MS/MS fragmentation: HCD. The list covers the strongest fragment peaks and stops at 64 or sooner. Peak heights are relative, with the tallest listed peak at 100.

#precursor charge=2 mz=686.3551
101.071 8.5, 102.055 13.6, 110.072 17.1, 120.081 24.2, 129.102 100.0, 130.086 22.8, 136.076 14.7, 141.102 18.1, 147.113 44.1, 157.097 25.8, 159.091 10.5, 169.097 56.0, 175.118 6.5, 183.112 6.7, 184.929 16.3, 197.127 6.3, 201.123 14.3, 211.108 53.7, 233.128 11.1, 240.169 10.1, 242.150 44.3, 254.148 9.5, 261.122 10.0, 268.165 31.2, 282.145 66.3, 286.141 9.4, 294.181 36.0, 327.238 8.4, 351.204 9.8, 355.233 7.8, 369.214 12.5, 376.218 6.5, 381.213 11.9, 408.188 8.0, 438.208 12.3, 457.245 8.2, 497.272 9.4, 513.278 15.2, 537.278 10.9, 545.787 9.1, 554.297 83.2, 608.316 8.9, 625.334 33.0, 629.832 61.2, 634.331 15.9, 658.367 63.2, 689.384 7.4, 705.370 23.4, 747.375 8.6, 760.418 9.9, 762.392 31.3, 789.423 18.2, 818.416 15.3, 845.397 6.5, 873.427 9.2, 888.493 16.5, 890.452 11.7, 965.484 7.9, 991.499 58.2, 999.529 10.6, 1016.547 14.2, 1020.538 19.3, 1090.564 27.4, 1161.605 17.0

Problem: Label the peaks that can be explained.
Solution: y1 +K (147.113), y2 +F (294.181), y3 +Y (457.245), y4 +P (554.297), y5 +A (625.334), y6 +H (762.392), y7 +Q (890.452), y8 +T (991.499), y9 +V (1090.564), y9^2 (545.787), y10 +A (1161.605), y11^2 +P (629.832), b2 +(ac)-AP (211.108), b3 +A (282.145), b4 +V (381.213), b7 +TQH (747.375), b8 +A (818.416), y1-H2O (129.102), y1-NH3 (130.086), y7-NH3 (873.427), a2 (183.112), a3 (254.148), internal-PA-CO (141.102), internal-PA (169.097), internal-VT (201.123), internal-PY-CO (233.128), internal-PY (261.122), internal-PAV (268.165), internal-PAVT (369.214), internal-PYF (408.188), internal-TQHA (438.208), internal-PAVTQ (497.272), internal-PAVTQH (634.331), immonium Q (101.071), immonium H (110.072), immonium F (120.081), immonium Y (136.076)

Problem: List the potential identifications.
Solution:
* (ac)-APAVTQHAPYFK (99%)

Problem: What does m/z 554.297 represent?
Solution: m/z 554.297 represents y4, namely the last 4 residues (PYFK), charge 1+.